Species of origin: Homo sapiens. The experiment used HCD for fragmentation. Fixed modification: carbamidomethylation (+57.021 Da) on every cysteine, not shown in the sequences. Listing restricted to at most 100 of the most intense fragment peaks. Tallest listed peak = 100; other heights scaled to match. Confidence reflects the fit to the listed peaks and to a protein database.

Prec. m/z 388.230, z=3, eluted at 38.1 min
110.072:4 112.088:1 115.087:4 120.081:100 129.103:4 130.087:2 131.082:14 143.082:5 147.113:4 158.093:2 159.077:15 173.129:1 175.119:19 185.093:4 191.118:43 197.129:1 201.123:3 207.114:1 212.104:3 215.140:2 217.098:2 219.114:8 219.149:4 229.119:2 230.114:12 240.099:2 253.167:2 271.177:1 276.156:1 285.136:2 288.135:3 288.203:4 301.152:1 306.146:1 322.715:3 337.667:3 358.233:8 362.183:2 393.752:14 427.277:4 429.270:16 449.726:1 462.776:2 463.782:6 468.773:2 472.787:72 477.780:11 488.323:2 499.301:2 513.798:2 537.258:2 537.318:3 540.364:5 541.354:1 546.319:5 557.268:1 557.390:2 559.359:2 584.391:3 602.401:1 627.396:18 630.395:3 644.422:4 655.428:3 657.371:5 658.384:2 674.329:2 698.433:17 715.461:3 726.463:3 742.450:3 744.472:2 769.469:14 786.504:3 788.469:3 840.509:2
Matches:
1. AFSAAASLRRL	confident, 99%
Modified residues: none; Chemical formula: C51H87N17O14; Calculated mass: 1161.6618 Da; Share of listed intensity explained: 77%; Stretches of unproven order: L8-R9, R10-L11
Fragment assignments:
120.081 immonium F
472.787 y9^2
191.118 a2
627.396 y5-NH3
698.433 y6-NH3
429.270 y8^2
159.077 int(SA)
393.752 y7^2
131.082 int(SA-CO)
769.469 y7-NH3
230.114 int(SAA)
219.114 b2
358.233 y6^2
463.782 y9-H2O^2
546.319 y10^2
143.082 int(AA)
540.364 y4-NH3
288.203 y2
644.422 y5
115.087 int(AA-CO)
427.277 y3-NH3
715.461 y6
212.104 int(SAA-H2O)
537.318 y10-H2O^2
786.504 y7
288.135 b3-H2O
322.715 y5^2
201.123 int(SL)
840.509 y8-NH3
557.390 y4
112.088 immonium R-NH3
173.129 int(SL-CO)
301.152 int(SAAA)
306.146 b3
271.177 y2-NH3